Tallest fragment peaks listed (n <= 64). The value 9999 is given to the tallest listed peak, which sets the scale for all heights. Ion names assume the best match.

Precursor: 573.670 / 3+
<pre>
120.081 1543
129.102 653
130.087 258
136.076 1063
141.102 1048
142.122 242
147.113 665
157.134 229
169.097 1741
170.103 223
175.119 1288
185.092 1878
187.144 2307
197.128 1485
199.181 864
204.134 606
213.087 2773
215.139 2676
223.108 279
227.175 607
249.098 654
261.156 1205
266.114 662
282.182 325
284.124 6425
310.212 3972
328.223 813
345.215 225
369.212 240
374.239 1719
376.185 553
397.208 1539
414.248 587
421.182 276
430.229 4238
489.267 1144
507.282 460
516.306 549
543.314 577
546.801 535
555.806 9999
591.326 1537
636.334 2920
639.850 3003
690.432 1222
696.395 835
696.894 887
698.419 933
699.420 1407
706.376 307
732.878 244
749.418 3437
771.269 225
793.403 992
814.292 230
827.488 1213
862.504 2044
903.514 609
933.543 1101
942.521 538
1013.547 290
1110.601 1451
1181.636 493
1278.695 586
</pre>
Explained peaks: y1 +R 175.12, y6 690.43, y7 +H 827.49, y7^2 414.25, y8 +D 942.52, y9 +A 1013.55, y9^2 507.28, y10 +P 1110.60, y10^2 555.81, y11 +A 1181.64, y11^2 591.33, y12 +P 1278.70, y12^2 639.85, y13^2 +L 696.40, b2 +LT 215.14, b3 +I 328.22, y10-18^2 546.80, b2-18 197.13, b3-18 310.21, a2 187.14, int. PA-28 141.10, int. PA 169.10, int. IL-28 199.18, int. IL 227.18, int. LPA 282.18, int. PAD 284.12, int. PADH 421.18, immonium F 120.08, y13^2 M+1 696.89
Rank 1: LTILPAPADHGIVFVR (firm, 99%)
Mods: none
Explained intensity: 57%
Bond coverage: 10 of 15
Source protein: UDP-3-O-acyl-N-acetylglucosamine deacetylase (lpxC, A1BAK6)
Taxon: Paracoccus denitrificans
Precursor neutral mass: 1717.988 Da
Order taken from the database: L1-T2, G11-V15

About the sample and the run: The analysed material came from Paracoccus denitrificans SD1. Sample conditions: material: cells. Protease used: trypsin. Fragmentation: HCD; instrument: Orbitrap Exploris 480.